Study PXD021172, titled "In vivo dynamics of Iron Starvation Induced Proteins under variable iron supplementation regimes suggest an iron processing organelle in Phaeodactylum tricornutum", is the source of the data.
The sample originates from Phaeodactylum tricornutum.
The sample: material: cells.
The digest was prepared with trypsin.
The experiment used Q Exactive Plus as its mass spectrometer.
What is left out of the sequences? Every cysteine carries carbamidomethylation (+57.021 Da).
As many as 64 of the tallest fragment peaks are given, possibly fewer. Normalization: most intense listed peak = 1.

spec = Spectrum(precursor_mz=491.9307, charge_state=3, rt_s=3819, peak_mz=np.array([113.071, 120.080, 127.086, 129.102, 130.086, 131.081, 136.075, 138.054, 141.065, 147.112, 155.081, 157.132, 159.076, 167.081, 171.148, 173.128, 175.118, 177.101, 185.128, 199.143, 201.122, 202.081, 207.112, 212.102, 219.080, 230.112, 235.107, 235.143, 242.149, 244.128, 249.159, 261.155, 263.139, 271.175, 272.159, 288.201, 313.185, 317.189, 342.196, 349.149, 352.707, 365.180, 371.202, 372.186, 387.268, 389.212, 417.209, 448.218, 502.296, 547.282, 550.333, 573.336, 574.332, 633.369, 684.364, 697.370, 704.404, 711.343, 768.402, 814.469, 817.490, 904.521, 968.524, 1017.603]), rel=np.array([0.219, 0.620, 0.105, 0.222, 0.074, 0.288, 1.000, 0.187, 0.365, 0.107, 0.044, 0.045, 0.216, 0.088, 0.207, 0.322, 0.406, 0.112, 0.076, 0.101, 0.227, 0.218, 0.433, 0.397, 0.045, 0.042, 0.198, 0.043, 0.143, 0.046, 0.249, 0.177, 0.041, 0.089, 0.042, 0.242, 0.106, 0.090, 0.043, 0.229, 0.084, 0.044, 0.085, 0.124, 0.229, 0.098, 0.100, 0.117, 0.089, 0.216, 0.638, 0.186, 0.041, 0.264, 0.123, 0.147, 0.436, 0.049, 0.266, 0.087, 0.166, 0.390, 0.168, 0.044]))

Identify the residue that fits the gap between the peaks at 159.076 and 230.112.
Delta = 71.036; match: alanine (A) (residue mass 71.037).

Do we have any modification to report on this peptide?
Yes, list oxidation on M9.

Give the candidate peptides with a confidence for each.
GTAYISIAM[Oxidation]YVIR
Match confidence: very high, 99%

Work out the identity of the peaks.
131.08 → a(2)
136.08 → Y immonium
141.07 → b(2)-18
159.08 → b(2)
175.12 → y(1)
212.10 → b(3)-18
230.11 → b(3)
271.18 → y(2)-17
272.16 → SIA internal
288.20 → y(2)
387.27 → y(3)
550.33 → y(4)
633.37 → y(5)-64
697.37 → y(5)
704.40 → y(6)-64
768.40 → y(6)
817.49 → y(7)-64
904.52 → y(8)-64
968.52 → y(8)
1017.60 → y(9)-64
Likely co-fragmented peptide: VVSNFIIQALQNK, charge 3, m/z 491.95; its peaks: y(1) 147.11, b(2) 199.14, y(2) 261.16, y(3) 389.21, y(4) 502.30, b(5) 547.28, y(5) 573.34, y(7) 814.47